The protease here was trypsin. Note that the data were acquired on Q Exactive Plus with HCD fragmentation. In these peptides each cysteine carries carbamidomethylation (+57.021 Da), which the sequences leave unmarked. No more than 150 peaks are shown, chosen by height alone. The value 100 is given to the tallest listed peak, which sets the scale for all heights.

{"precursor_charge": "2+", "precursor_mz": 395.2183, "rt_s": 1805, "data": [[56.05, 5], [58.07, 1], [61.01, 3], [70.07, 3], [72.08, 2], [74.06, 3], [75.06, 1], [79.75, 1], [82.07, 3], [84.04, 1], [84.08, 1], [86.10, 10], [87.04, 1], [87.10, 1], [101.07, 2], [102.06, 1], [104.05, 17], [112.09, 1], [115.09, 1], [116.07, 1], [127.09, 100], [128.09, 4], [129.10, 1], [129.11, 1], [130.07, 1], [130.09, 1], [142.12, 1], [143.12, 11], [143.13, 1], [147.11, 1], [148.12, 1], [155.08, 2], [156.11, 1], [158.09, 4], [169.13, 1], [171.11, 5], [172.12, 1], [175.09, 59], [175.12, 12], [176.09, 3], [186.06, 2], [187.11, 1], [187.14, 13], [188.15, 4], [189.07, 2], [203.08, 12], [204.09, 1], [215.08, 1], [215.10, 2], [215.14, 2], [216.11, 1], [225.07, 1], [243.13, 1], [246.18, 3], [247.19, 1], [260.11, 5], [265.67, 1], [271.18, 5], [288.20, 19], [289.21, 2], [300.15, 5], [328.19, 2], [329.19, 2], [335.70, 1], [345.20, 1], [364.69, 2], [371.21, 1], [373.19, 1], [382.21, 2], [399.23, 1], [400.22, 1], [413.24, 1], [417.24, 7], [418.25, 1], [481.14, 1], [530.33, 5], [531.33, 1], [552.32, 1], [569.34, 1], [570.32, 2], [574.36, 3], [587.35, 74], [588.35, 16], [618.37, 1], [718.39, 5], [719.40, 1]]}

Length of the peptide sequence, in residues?
Number of residues: 7.

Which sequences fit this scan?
{"AMGLELR": 0.99}

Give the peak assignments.
587.35 [y5], 175.09 [a2], 288.20 [y2], 104.05 [immonium M], 588.35 [y5 isotope], 175.12 [y1], 203.08 [b2], 143.12 [int GL-CO], 86.10 [immonium L/I], 417.24 [y3], 171.11 [int GL], 260.11 [b3], 718.39 [y6], 271.18 [y2-NH3], 300.15 [int GLE], 530.33 [y4], 158.09 [y1-NH3], 176.09 [a2 isotope], 289.21 [y2 isotope], 570.32 [y5-NH3], 215.14 [int LE-CO], 189.07 [int MG], 345.20 [a4], 243.13 [int LE], 418.25 [y3 isotope], 400.22 [y3-NH3], 87.10 [immonium L/I isotope], 719.40 [y6 isotope], 102.06 [immonium E], 373.19 [b4], 413.24 [int GLEL], 569.34 [y5-H2O], 112.09 [immonium R-NH3], 84.04 [immonium E-H2O], 531.33 [y4 isotope], 204.09 [b2 isotope], 265.67 [y4²⁺], 399.23 [y3-H2O], 172.12 [int GL isotope], 129.11 [immonium R]

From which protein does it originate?
M16 family peptidase (CCNA_02661, A0A0H3CB39), residues 919 to 925.

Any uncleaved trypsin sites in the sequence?
None present.